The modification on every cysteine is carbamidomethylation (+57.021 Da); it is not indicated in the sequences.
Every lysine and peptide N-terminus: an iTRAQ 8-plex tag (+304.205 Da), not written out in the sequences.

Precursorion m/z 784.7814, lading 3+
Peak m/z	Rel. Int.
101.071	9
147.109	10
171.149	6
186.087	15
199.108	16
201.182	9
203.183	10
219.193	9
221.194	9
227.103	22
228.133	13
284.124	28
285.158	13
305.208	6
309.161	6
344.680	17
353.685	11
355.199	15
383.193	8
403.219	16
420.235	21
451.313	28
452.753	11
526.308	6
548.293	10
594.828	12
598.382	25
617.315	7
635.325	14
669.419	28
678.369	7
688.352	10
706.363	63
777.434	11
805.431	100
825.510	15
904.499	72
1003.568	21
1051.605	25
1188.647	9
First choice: DQSAVVVQGLPEGVAFK [99%]
PTMs: only the fixed ones
Formula: C92[13C]14H174N26[15N]2O31
Share of listed intensity explained: 79%
Backbone bonds with an ion: 13 of 16
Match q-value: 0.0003
Precursor neutral mass: 2351.322 Da
Order not shown by the fragments: Q8-G9, P11-E12, G13-V14
Annotation:
y_1	451.313
y_2	598.382
y_3	669.419
y_5	825.510
y_7	1051.605
y_7²⁺	526.308
b_1	420.235
b_2	548.293
b_3	635.325
b_4	706.363
b_5	805.431
b_6	904.499
b_7	1003.568
b_9	1188.647
b_3-H2O	617.315
b_4-H2O	688.352
a_4	678.369
a_5	777.434
QG internal	186.087
PE-CO internal	199.108
PE internal	227.103
VQ internal	228.133
PEG internal	284.124
PEGV internal	383.193
immonium Q	101.071
cleaved tag	305.208

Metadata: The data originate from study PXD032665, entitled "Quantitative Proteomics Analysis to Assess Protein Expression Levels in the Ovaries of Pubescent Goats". This one is from Capra hircus. Experimental condition: strain: Anhui white goat; material: ovary; itraq mix: prepubertal and pubertal ovaries. For digestion, trypsin was used. Analysis was carried out on Q Exactive HF.